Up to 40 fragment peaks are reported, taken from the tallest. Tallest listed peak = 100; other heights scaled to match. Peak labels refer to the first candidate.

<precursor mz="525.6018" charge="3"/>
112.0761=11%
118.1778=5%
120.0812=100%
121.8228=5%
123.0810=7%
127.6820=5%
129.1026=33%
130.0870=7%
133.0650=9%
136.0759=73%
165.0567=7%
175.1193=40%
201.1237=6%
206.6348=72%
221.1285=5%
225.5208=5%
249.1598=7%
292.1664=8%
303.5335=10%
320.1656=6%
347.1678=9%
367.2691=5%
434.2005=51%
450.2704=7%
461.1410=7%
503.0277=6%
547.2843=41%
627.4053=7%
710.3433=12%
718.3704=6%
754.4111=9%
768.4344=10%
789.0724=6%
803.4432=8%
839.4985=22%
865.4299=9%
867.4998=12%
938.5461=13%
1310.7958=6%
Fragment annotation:
175.1193 y1
347.1678 y3
434.2005 y4
547.2843 y5
710.3433 y6
201.1237 int. TV
120.0812 F immonium
136.0759 Y immonium
First choice: M[+15.9949]KTVIEFYLSGDR
Confidence: 99%
Modifications: oxidation on M1
Formula: C70H111N17O22S
Calculated monoisotopic mass: 1573.7810 Da
Share of listed intensity explained: 50%
Source protein: tRNA-splicing endonuclease (endA, Q8U429)
Organism: Pyrococcus furiosus
Measured neutral mass: 1573.784 Da
Residues whose order the peaks leave open: M1-F7, G11-D12

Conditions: The sample is from Pyrococcus furiosus. Sample details: material: His-tag affinity eluate from cell lysate; genotype: His-tagged rpoD (RNA polymerase subunit D); treatment: pulldown bait: His-tagged RNA polymerase; time: 12 hours growth; medium: half-strength SME with yeast extract, peptone, pyruvate; setting: 95 °C, anaerobic. Protease: trypsin. The instrument was Q Exactive HF.